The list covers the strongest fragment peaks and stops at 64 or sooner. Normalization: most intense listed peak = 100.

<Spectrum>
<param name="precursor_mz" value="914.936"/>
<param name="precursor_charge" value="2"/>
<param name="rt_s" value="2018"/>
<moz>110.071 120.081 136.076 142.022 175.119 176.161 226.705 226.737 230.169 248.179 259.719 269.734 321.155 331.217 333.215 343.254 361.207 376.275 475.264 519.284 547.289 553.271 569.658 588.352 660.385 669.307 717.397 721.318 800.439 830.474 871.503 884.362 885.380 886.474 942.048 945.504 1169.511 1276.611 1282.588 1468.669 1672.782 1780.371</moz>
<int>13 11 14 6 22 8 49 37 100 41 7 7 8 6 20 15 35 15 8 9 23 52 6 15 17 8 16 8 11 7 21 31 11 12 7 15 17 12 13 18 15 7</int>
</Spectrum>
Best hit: (tmt)-MWLGLDSEDSQYR (prob. 0.99)
Mods: a TMT 6/10/11-plex tag on the N-terminus
Calculated monoisotopic mass: 1827.8664 Da
Bonds covered: 8 of 12
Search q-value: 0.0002
Residues whose order the peaks leave open: S7-D9, S10-Y12
Explained peaks:
175.119	y1
553.271	y4
884.362	y7
1169.511	y10
1282.588	y11
1468.669	y12
361.207	b1
547.289	b2
717.397	b4
830.474	b5
945.504	b6
1276.611	b9
321.155	y2-17
333.215	a1
136.076	imm(Y)
230.169	tag ion
885.380	y7 13C

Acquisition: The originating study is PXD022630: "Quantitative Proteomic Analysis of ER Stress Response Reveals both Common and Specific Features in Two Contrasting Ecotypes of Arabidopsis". The sample was prepared from Arabidopsis thaliana. Experimental condition: material: whole seedlings. Proteins were cut into peptides with trypsin. Fragmentation: HCD; instrument: Q Exactive.